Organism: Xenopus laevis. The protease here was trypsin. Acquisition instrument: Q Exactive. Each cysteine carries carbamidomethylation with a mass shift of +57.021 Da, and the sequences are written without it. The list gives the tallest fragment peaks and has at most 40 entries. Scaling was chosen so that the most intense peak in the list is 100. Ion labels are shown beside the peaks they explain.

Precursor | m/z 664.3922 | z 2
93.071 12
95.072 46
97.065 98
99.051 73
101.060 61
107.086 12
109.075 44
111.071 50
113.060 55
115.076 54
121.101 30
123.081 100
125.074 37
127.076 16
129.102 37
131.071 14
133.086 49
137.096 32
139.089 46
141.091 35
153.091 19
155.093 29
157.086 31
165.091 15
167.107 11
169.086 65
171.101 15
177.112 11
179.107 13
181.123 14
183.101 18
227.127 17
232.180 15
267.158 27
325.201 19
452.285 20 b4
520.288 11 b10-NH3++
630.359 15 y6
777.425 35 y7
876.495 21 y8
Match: [Gln->pyro-Glu]-QVKLVFALSSPR [highly likely]
Formula: C62H102N16O16
Stretches of unproven order: Q1-L4, A7-R12